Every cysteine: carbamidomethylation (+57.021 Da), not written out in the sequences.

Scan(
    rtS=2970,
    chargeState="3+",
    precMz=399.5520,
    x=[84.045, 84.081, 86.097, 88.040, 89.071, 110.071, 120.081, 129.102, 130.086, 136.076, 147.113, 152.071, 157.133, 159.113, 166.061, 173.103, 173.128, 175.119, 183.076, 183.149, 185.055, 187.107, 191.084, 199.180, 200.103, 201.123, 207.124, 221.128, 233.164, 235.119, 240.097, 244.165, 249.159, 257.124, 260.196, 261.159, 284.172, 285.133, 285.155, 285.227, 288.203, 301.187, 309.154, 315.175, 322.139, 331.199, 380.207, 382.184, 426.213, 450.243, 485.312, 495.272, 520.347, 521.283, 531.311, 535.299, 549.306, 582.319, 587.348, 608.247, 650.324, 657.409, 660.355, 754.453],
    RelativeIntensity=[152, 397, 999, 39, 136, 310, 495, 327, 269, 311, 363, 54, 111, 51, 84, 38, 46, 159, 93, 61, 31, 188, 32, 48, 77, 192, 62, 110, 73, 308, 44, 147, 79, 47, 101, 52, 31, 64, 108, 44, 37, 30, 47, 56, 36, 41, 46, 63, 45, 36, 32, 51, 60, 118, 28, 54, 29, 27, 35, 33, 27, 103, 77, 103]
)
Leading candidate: AQQDPHFLLK (almost certain)
PTMs: none | Formula: C55H85N15O15 | Bonds covered: 6 of 9 | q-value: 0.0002 | From protein: Expressed conserved protein (G4LX32) | Residues: 148-157 | Taxon: Schistosoma mansoni
Interpreted peaks: 84.045 -> imm Q-NH3 | 84.081 -> imm K-NH3 | 86.097 -> imm L/I | 88.040 -> imm D | 110.071 -> imm H | 120.081 -> imm F | 129.102 -> y1-H2O+ | 130.086 -> y1-NH3+ | 147.113 -> y1+ | 183.076 -> b2-NH3+ | 200.103 -> b2+ | 260.196 -> y2+ | 382.184 -> internal-PHF | 495.272 -> internal-PHFL | 520.347 -> y4+ | 657.409 -> y5+ | 754.453 -> y6+

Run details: Species sampled: Schistosoma mansoni. Recorded for this sample: material: male posterior third (back end); time: adult, 45 days after mouse infection; sex: male. Protein digestion was performed with trypsin.